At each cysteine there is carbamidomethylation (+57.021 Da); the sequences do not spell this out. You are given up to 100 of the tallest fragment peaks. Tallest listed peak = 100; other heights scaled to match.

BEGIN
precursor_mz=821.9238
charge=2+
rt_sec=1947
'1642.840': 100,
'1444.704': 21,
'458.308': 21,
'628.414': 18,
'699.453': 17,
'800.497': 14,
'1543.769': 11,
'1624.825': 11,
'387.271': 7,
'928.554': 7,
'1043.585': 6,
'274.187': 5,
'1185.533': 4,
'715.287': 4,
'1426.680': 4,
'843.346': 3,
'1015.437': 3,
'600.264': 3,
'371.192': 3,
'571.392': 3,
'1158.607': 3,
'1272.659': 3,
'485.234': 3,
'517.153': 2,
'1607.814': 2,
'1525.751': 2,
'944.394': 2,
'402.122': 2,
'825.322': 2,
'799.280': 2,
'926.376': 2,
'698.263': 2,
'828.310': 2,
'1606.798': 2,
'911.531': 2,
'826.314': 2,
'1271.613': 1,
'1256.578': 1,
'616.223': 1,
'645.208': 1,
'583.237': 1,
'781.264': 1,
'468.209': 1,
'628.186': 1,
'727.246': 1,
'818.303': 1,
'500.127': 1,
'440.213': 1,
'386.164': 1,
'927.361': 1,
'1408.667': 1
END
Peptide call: VVGDNDDQTAGIAIVR
Estimated confidence: 99%
Mods: none
Theoretical neutral mass: 1641.8322 Da
Mass error: +0.5 ppm
Bond coverage: 13 of 15
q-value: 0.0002
Observed mass: 1641.833 Da
Cleavage: one end was not made by the enzyme
Order taken from the database: G3-D4, V15-R16
Identified fragments:
| m/z | ion |
|---|---|
| 274.187 | y(2)+ |
| 371.192 | b(4)+ |
| 386.164 | int VGDN |
| 387.271 | y(3)+ |
| 402.122 | int GDND |
| 458.308 | y(4)+ |
| 468.209 | b(5)-NH3+ |
| 485.234 | b(5)+ |
| 571.392 | y(5)+ |
| 583.237 | b(6)-NH3+ |
| 600.264 | b(6)+ |
| 628.414 | y(6)+ |
| 698.263 | b(7)-NH3+ |
| 699.453 | y(7)+ |
| 715.287 | b(7)+ |
| 800.497 | y(8)+ |
| 826.314 | b(8)-NH3+ |
| 843.346 | b(8)+ |
| 911.531 | y(9)-NH3+ |
| 926.376 | b(9)-H2O+ |
| 927.361 | b(9)-NH3+ |
| 928.554 | y(9)+ |
| 944.394 | b(9)+ |
| 1015.437 | b(10)+ |
| 1043.585 | y(10)+ |
| 1158.607 | y(11)+ |
| 1185.533 | b(12)+ |
| 1256.578 | b(13)+ |
| 1272.659 | y(12)+ |
| 1426.680 | y(14)-H2O+ |
| 1444.704 | y(14)+ |
| 1525.751 | y(15)-H2O+ |
| 1543.769 | y(15)+ |
| 1642.840 | precursor+ |

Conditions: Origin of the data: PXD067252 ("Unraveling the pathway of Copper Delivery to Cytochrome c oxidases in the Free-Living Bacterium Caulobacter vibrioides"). Biological source: Caulobacter vibrioides NA1000. Experimental condition: strain: NA1000; material: whole cells. The enzyme used for digestion was trypsin. MS used: timsTOF Pro.